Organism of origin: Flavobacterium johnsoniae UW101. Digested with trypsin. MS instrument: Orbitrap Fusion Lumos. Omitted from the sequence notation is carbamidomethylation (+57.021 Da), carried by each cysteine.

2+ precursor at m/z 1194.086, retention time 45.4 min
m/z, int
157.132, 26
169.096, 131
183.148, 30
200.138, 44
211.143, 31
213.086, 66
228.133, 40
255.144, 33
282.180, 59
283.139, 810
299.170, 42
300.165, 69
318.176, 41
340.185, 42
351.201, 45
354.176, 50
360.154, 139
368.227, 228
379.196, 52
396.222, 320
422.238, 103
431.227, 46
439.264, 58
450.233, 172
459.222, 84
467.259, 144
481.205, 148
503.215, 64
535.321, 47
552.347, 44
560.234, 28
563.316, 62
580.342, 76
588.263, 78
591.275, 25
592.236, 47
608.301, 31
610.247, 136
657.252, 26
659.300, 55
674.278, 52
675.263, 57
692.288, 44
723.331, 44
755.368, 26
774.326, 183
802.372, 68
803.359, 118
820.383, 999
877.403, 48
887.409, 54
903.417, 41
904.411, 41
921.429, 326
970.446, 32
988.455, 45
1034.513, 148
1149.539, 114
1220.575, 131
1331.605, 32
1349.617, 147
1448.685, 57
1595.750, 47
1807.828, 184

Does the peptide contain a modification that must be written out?
Yes - dioxidation on M19.

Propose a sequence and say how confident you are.
ALPANLPDFVEADITPLEM(diox)GNK
Certainty: 90%
Not ruled out: none

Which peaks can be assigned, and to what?
y3: 318.176
y4: 481.205
y5: 610.247
y6: 723.331
y7: 820.383
y8: 921.429
y9: 1034.513
y10: 1149.539
y11: 1220.575
y12: 1349.617
y13: 1448.685
y14: 1595.750
y16: 1807.828
y16++: 904.411
b3: 282.180
b5: 467.259
b6: 580.342
y3-H2O: 300.165
y5-H2O: 592.236
y7-H2O: 802.372
y7-NH3: 803.359
y8-H2O: 903.417
y12-H2O: 1331.605
b5-NH3: 450.233
b6-NH3: 563.316
a2: 157.132
a5: 439.264
a6: 552.347
int(PA): 169.096
int(LP-CO): 183.148
int(NL-CO): 200.138
int(LP): 211.143
int(PD): 213.086
int(NL): 228.133
int(PAN): 283.139
int(ANL): 299.170
int(PLE): 340.185
int(PDF): 360.154
int(LPAN): 396.222
int(PDFV): 459.222
int(PLEM(diox)): 503.215
int(PLEM(diox)G): 560.234
int(PDFVE): 588.263
int(PANLPD): 608.301
int(PDFVEA): 659.300
int(PLEM(diox)GN): 674.278

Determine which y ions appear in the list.
y3, y4, y5, y6, y7, y8, y9, y10, y11, y12, y13, y14 and y16.

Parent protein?
Large ribosomal subunit protein bL25 (rplY, A5FKV4), residues 132 to 153.

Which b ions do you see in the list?
b3, b5 and b6.